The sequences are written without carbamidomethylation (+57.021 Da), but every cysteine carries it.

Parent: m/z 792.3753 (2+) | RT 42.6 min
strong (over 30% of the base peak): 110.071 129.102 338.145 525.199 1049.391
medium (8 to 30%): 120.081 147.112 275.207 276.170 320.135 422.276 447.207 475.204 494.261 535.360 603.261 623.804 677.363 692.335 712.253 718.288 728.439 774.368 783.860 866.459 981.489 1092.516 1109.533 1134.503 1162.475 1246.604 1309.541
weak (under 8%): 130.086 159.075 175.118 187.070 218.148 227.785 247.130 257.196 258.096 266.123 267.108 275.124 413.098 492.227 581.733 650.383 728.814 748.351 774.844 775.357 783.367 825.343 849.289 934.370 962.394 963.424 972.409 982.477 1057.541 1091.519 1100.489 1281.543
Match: AEHHQDSEDLFKK (99%)
Calculated monoisotopic mass: 1582.7376 Da
Matched intensity: 75%
Cleavages seen: 10 of 12
Residues whose order the peaks leave open: A1-E2, S7-E8
Fragment matches: {"y1": 147.112, "y2": 275.207, "y3": 422.276, "y4": 535.360, "y5": 650.383, "y7": 866.459, "y8": 981.489, "y10": 1246.604, "y10++": 623.804, "y11++": 692.335, "b3": 338.145, "b4": 475.204, "b5": 603.261, "b6": 718.288, "b8": 934.370, "b9": 1049.391, "b9++": 525.199, "b10": 1162.475, "b11": 1309.541, "y1-H2O": 129.102, "y1-NH3": 130.086, "y2-H2O": 257.196, "y9-NH3": 1092.516, "b3-H2O": 320.135, "a4": 447.207, "a11": 1281.543, "prec-H2O++": 783.367, "prec-NH3++": 783.860, "internal HH-CO": 247.130, "internal HQ": 266.123, "internal EH": 267.108, "internal HH": 275.124, "internal FK": 276.170, "imm. H": 110.071, "imm. F": 120.081}

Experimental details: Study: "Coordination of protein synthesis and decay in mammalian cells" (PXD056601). The sample is from Mus musculus. The protease used was trypsin. Mass spectrometer Orbitrap Exploris 480, fragmentation HCD.